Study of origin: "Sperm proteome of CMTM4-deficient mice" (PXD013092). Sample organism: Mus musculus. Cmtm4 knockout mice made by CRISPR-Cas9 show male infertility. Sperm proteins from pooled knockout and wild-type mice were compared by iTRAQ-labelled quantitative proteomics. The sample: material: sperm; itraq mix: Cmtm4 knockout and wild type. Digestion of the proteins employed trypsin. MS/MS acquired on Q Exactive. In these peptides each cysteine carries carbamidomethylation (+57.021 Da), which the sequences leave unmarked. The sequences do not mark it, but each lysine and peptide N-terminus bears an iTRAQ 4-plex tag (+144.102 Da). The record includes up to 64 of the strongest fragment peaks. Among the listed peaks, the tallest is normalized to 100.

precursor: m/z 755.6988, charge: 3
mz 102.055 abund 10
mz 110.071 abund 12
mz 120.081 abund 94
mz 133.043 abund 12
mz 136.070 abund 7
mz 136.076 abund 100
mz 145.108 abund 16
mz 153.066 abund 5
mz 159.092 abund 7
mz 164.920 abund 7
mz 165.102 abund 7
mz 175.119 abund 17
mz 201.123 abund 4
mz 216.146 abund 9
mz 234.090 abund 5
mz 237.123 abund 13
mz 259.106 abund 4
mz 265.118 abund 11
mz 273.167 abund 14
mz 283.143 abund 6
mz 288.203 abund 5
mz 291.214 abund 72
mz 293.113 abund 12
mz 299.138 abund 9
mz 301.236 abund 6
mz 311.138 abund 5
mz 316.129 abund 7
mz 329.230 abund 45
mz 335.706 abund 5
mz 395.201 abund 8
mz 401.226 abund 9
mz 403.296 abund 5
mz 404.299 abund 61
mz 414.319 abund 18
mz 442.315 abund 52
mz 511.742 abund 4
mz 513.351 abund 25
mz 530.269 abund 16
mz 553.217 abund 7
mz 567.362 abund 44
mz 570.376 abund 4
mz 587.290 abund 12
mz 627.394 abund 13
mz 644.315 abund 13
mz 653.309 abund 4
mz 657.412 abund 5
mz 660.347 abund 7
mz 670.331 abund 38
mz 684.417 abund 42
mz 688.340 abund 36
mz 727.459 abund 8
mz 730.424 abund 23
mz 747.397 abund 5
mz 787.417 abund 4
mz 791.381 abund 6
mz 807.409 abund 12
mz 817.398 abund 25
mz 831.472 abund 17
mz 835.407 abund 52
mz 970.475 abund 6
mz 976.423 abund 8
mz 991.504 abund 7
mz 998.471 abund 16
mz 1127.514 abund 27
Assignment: QQEGTFYEFCTYYLK
Chance of being right: 0.99
Theoretical neutral mass: 2264.0703 Da
Intensity explained: 67%
Bond coverage: 14 of 14
Species: Mus musculus
Residues whose order the peaks leave open: none
Peak assignments:
291.214 → y1 +K
404.299 → y2 +L
567.362 → y3 +Y
730.424 → y4 +Y
831.472 → y5 +T
991.504 → y6 +C
273.167 → b1 +Q
401.226 → b2 +Q
530.269 → b3 +E
587.290 → b4 +G
688.340 → b5 +T
835.407 → b6 +F
998.471 → b7 +Y
1127.514 → b8 +E
670.331 → b5-H2O
817.398 → b6-H2O
660.347 → a5
807.409 → a6
970.475 → a7
237.123 → int TY-CO
265.118 → int TY
283.143 → int FY-CO
293.113 → int YE
311.138 → int FY
102.055 → E immonium
120.081 → F immonium
133.043 → C(cam) immonium
136.076 → Y immonium
145.108 → tag ion